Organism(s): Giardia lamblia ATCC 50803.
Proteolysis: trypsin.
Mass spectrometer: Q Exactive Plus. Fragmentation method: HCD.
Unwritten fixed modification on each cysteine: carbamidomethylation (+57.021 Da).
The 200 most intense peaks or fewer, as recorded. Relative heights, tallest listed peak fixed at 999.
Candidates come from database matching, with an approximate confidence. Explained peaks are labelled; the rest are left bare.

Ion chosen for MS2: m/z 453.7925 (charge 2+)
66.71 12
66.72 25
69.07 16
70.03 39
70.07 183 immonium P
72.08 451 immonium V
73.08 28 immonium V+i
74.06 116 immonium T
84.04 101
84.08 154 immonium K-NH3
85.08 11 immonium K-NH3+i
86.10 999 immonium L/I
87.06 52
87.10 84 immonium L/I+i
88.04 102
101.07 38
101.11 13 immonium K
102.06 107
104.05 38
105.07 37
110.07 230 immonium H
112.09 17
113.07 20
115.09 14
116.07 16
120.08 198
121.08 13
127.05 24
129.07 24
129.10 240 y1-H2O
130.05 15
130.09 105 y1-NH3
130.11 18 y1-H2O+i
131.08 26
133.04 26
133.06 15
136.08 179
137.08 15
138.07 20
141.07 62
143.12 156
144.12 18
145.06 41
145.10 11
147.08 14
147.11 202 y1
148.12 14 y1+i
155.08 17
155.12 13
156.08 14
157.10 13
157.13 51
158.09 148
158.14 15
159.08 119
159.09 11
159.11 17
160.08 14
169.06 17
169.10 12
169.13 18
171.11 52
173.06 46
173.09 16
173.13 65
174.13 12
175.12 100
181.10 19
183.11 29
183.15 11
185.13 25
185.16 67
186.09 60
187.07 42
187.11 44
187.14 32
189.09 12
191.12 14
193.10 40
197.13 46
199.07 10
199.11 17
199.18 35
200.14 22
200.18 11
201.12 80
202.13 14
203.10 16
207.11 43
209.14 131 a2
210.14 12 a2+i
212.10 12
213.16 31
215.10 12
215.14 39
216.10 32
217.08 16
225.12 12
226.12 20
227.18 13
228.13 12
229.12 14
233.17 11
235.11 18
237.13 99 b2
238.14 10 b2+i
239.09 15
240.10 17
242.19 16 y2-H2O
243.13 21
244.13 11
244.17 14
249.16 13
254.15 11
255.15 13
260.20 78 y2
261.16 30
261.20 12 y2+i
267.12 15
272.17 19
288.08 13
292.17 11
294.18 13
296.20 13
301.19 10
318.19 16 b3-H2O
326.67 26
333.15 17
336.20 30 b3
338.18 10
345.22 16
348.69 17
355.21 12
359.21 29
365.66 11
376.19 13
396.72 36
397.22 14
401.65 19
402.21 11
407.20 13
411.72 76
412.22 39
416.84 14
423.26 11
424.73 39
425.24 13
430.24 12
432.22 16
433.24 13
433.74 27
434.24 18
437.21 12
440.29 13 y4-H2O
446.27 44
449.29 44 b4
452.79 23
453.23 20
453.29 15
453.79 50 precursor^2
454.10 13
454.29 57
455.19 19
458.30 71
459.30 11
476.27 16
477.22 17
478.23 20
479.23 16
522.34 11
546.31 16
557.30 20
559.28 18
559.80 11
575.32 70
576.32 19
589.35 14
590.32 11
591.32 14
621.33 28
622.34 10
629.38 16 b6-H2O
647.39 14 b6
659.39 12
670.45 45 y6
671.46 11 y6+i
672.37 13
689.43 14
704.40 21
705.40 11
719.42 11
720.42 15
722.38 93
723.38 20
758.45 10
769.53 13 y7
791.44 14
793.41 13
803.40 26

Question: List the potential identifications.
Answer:
1) HVVIPTLK	99%

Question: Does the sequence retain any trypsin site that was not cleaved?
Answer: It has none.

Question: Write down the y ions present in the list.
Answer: y1, y2, y6 and y7.

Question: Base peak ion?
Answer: The annotation at m/z 86.10 is immonium L/I, which stands for the immonium ion of leucine or isoleucine.